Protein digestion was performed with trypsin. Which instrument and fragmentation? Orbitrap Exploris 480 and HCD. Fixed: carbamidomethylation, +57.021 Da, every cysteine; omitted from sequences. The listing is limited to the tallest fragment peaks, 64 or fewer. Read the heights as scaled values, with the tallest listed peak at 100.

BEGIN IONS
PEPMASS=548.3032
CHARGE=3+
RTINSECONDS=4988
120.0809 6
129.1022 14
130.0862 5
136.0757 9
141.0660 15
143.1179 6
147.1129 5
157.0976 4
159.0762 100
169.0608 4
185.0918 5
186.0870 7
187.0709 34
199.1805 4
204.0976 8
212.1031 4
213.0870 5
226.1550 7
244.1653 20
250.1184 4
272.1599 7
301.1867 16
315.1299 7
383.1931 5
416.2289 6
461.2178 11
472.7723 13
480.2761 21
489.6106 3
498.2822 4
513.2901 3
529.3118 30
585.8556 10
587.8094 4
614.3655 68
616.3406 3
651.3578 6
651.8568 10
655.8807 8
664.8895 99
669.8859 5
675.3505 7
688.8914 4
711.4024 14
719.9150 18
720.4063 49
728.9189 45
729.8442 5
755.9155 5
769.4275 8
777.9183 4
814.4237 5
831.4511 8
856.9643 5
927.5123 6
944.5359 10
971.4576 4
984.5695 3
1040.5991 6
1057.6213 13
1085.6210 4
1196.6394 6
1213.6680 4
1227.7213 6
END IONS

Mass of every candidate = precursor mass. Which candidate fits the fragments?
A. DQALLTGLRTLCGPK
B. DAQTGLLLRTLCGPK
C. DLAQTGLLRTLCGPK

B, sequence DAQTGLLLRTLCGPK.

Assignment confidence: very high
Assignments: y1-H2O+ 129.1022, y1-NH3+ 130.0862, y1+ 147.1129, a2+ 159.0762, b2-H2O+ 169.0608, b2+ 187.0709, y2-H2O+ 226.1550, y2+ 244.1653, int. TGL 272.1599, y3+ 301.1867, b3+ 315.1299, y7++ 416.2289, y4+ 461.2178, y8++ 472.7723, y9++ 529.3118, y10++ 585.8556, y11++ 614.3655, y12-H2O++ 655.8807, y12++ 664.8895, y6+ 675.3505, y13-H2O++ 719.9150, y13-NH3++ 720.4063, y13++ 728.9189, y7-NH3+ 814.4237, y7+ 831.4511, y8-NH3+ 927.5123, y8+ 944.5359, y9-NH3+ 1040.5991, y9+ 1057.6213, y11+ 1227.7213